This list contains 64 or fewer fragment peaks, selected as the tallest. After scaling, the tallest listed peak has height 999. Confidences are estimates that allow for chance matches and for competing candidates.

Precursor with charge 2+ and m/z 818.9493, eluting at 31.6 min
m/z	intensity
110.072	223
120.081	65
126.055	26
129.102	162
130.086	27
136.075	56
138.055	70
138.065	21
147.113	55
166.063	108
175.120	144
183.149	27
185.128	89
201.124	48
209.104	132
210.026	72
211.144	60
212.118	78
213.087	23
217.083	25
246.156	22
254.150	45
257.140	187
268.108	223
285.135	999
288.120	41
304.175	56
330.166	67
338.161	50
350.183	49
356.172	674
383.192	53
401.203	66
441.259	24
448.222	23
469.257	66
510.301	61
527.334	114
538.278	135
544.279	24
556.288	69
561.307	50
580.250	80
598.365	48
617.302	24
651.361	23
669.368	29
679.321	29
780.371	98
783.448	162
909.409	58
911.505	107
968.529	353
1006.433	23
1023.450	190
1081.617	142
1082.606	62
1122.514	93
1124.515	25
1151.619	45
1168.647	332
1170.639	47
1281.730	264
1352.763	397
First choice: FHALSLGQGQAPIAAR
Conf.: 0.99
Molecular formula: C73H117N23O20
Calculated monoisotopic mass: 1635.8845 Da
Precursor mass error: -0.3 ppm
Intensity explained: 70%
Bond coverage: 11 of 15
Protein match: Dynein axonemal heavy chain 2 (DNAH2, Q9P225)
Location: 3864-3879
Measured neutral mass: 1635.884 Da
Fragment ions:
110.072	223	immonium H
120.081	65	immonium F
126.055	26	n/a
129.102	162	n/a
130.086	27	n/a
136.075	56	n/a
138.055	70	n/a
138.065	21	n/a
147.113	55	n/a
166.063	108	n/a
175.120	144	y1
183.149	27	int(PI-CO)
185.128	89	int(AL)
201.124	48	int(LS)
209.104	132	int(HA)
210.026	72	n/a
211.144	60	int(PI)
212.118	78	n/a
213.087	23	n/a
217.083	25	n/a
246.156	22	y2
254.150	45	n/a
257.140	187	a2
268.108	223	n/a
285.135	999	b2
288.120	41	n/a
304.175	56	n/a
330.166	67	n/a
338.161	50	b3-H2O
350.183	49	n/a
356.172	674	b3
383.192	53	n/a
401.203	66	n/a
441.259	24	a4
448.222	23	n/a
469.257	66	b4
510.301	61	y5-NH3
527.334	114	y5
538.278	135	b5-H2O
544.279	24	n/a
556.288	69	b5
561.307	50	n/a
580.250	80	n/a
598.365	48	y6
617.302	24	n/a
651.361	23	b6-H2O
669.368	29	b6
679.321	29	n/a
780.371	98	n/a
783.448	162	y8
909.409	58	n/a
911.505	107	y9
968.529	353	y10
1006.433	23	n/a
1023.450	190	n/a
1081.617	142	y11
1082.606	62	n/a
1122.514	93	n/a
1124.515	25	n/a
1151.619	45	y12-NH3
1168.647	332	y12
1170.639	47	n/a
1281.730	264	y13
1352.763	397	y14

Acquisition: The biological source of the sample is Homo sapiens. Experimental condition: material: ejaculated spermatozoa. Cleaved with trypsin. The peptide ions were fragmented by HCD.